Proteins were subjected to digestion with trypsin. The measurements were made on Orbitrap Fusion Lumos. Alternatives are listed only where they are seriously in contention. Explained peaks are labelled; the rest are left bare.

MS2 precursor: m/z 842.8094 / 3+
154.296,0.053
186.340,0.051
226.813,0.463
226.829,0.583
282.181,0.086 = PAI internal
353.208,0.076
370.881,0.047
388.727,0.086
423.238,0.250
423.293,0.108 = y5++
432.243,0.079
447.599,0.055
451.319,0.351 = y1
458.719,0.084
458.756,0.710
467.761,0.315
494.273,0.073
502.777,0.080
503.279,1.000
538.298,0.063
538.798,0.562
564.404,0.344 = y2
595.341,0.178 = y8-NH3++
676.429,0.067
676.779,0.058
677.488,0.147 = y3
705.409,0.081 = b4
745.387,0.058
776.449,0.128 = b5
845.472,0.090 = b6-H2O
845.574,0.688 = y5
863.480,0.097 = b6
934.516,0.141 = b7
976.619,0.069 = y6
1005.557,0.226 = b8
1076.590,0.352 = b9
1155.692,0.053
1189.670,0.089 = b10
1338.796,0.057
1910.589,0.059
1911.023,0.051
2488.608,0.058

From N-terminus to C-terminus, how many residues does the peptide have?
The peptide has 19 residues.

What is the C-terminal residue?
The residue is lysine (K).

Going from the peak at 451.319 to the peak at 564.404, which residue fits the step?
The difference is 113.085, which corresponds to leucine or isoleucine (L/I), residue mass 113.084.

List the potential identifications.
[TMTpro]-ITDAASAAALMTEMPAIIK[TMTpro]
Assignment confidence: 99%
Runners-up: none